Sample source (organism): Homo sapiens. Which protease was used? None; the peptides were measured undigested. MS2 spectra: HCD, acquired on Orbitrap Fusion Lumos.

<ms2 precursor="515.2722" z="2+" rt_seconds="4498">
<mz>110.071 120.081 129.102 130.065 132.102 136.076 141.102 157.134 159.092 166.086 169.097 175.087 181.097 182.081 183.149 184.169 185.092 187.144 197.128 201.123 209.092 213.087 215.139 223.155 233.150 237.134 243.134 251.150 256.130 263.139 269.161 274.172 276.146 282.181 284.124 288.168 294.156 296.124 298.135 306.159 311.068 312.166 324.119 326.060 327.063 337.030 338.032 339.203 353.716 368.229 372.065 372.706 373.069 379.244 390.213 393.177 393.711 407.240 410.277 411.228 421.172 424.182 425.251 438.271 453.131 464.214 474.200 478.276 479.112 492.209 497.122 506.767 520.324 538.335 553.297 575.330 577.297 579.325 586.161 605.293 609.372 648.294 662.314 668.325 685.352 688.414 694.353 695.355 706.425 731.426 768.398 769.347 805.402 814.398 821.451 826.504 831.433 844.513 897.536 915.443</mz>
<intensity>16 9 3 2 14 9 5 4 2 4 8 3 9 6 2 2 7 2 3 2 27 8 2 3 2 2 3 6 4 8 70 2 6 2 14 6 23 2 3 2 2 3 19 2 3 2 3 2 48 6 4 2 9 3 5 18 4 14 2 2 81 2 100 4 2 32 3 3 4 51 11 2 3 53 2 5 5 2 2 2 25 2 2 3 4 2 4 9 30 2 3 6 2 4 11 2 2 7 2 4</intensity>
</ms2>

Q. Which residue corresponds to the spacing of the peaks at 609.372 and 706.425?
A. Peak-to-peak difference 97.053; matches proline (P), residue mass 97.053.

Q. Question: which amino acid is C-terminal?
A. Leucine or isoleucine, written L/I.

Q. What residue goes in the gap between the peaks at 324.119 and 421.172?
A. The separation is 97.053, consistent with proline (P) at residue mass 97.053.

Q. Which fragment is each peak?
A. 132.102 is y1 +L, 269.161 is y2 +H, 368.229 is y3 +V, 425.251 is y4 +G, 538.335 is y5 +I, 609.372 is y6 +A, 706.425 is y7 +P, 353.716 is y7++, 821.451 is y8 +D, 411.228 is y8++, 209.092 is b2 +[-17.0265]-QP, 324.119 is b3 +D, 421.172 is b4 +P, 492.209 is b5 +A, 605.293 is b6 +I, 662.314 is b7 +G, 251.150 is y2-H2O, 407.240 is y4-H2O, 474.200 is b5-H2O, 181.097 is a2, 296.124 is a3, 393.177 is a4, 464.214 is a5, 577.297 is a6, 141.102 is internal-PA-CO, 169.097 is internal-PA, 185.092 is internal-PD-CO, 213.087 is internal-PD, 237.134 is internal-VH, 282.181 is internal-PAI, 284.124 is internal-DPA, 294.156 is internal-GVH, 339.203 is internal-PAIG, 438.271 is internal-PAIGV, 575.330 is internal-PAIGVH, 110.071 is immonium H

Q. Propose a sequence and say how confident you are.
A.
1) [-17.0265]-QPDPAIGVHL | 0.99

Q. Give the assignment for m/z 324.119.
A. m/z 324.119: b3, the first 3 residues (QPD), charge 1+.

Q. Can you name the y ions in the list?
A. y1, y2, y3, y4, y5, y6, y7 and y8.

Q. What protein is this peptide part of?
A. GPI-anchor transamidase (PIGK, Q92643), residues 236 to 245.

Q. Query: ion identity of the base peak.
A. The ion observed at m/z 425.251 is y4. It represents the last 4 residues (GVHL), charge 1+.